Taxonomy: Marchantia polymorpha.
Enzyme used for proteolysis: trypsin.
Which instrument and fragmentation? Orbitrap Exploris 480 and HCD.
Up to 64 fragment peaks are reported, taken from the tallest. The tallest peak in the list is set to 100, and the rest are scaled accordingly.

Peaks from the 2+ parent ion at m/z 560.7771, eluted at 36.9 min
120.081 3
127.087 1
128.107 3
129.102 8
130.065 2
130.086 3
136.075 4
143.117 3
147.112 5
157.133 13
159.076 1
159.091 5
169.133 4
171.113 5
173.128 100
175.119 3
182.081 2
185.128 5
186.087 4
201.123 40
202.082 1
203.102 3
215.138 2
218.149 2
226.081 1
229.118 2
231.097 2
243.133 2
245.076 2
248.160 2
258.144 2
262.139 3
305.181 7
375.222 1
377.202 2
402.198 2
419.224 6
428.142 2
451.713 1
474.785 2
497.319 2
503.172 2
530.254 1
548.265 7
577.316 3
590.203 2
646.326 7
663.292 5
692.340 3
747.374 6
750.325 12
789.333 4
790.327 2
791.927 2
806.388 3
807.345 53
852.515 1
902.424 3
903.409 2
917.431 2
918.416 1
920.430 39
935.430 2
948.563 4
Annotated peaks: {"a2": 173.128, "y8": 807.345, "b2": 201.123, "y9": 920.430, "y7": 750.325, "y1-18": 129.102, "y5": 548.265, "y3": 305.181, "y4": 419.224, "internal LG": 171.113, "y6": 663.292, "y1": 147.112, "y8-18": 789.333, "y9-18": 902.424, "internal LG-28": 143.117, "y1-17": 130.086, "b9": 903.409, "y2": 218.149, "internal DE": 245.076, "internal LGS": 258.144, "y8-17": 790.327, "y4-17": 402.198, "y9-18^2": 451.713, "y5-18": 530.254, "internal NS": 202.082, "internal SA": 159.076}
First choice: SILGSDENSAK
Match confidence: confident
Next best: n/a
Mods: none | Theoretical neutral mass: 1119.5408 Da | Bond coverage: 9 of 10 | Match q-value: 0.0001 | Stretches of unproven order: S1-I2